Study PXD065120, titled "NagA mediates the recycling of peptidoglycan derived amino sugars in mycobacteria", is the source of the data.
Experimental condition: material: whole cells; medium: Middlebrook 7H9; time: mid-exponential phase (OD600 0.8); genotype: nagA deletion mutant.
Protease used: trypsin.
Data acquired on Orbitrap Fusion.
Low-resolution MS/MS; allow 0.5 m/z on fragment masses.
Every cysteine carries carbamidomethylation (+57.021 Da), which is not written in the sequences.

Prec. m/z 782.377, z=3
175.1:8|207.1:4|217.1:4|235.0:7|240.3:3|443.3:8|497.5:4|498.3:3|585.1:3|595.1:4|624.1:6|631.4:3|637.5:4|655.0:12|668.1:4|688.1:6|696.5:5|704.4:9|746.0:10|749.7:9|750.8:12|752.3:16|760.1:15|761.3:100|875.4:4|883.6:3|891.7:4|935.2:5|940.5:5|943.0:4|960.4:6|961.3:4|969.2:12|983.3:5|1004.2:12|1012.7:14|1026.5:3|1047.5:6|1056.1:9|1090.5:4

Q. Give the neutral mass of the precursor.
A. Neutral mass: 2344.109 Da; formula: (m/z − 1.00728) × 3.

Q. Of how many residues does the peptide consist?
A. Peptide length = 25 residues.

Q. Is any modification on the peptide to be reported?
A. Yes. What should be reported: oxidation on M1.

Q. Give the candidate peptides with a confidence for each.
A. M(ox)SSSGGGGIGFGSPRPSPNRPGGGR [confident]

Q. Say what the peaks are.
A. [(761.3, "y15-18^2 or y15-17^2"), (1012.7, "y22^2"), (969.2, "y21^2"), (1056.1, "y23^2"), (704.4, "y23^3"), (443.3, "y5"), (175.1, "y1"), (235.0, "b2"), (940.5, "y20^2"), (217.1, "b2-18"), (943.0, "b20-18^2"), (207.1, "a2"), (883.6, "y18^2")]

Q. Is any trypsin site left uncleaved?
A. Missed cleavages: none.

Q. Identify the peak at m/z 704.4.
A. Identity of m/z 704.4: y23^3 - the last 23 residues (SSGGGGIGFGSPRPSPNRPGGGR), charge 3+.

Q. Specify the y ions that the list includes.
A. y1, y5, y18, y20, y21, y22 and y23.

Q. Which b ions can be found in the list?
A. b2.